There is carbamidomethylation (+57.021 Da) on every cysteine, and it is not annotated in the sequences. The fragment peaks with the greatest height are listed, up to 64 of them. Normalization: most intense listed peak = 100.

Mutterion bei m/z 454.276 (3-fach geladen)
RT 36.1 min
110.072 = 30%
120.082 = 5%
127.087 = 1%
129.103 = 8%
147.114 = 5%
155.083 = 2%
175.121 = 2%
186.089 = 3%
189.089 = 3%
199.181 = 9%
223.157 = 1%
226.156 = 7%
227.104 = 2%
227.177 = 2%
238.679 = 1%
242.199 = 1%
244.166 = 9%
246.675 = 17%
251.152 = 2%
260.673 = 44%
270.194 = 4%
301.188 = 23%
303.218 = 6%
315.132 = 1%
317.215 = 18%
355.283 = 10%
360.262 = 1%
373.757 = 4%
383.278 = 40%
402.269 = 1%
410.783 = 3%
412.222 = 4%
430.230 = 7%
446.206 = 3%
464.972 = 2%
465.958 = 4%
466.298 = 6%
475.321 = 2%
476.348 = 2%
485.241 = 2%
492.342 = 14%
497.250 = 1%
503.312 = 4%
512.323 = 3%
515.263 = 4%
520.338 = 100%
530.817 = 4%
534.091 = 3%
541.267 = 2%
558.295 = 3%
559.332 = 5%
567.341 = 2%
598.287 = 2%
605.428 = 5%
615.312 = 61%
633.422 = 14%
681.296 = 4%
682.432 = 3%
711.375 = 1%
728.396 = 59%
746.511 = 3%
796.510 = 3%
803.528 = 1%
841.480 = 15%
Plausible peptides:
* RILHLLGQEGPK | high, 99%
Modified residues: none; Elemental formula: C61H105N19O16; Explained intensity: 87%; Taxon: Homo sapiens; Measured neutral mass: 1359.806 Da; Residues whose order the peaks leave open: R1-I2
Assigned peaks: 110.072 H immonium; 127.087 b2-NH3++; 129.103 y1-H2O+; 147.114 y1+; 155.083 int. GP; 186.089 int. GQ; 199.181 int. IL-CO; 223.157 int. LH-CO; 226.156 y2-H2O+; 227.177 int. IL; 242.199 a2+; 244.166 y2+; 251.152 int. LH; 260.673 b4++; 270.194 b2+; 301.188 y3+; 315.132 int. GQE; 317.215 b5++; 355.283 a3+; 373.757 b6++; 383.278 b3+; 402.269 b7++; 412.222 y4-H2O+; 430.230 y4+; 466.298 b8++; 492.342 a4+; 503.312 b4-NH3+; 520.338 b4+; 530.817 b9++; 541.267 y5-NH3+; 558.295 y5+; 559.332 b10++; 598.287 y6-NH3+; 605.428 a5+; 615.312 y6+; 633.422 b5+; 711.375 y7-NH3+; 728.396 y7+; 746.511 b6+; 803.528 b7+; 841.480 y8+

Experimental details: This one is from Homo sapiens. MS2 fragmentation method: HCD.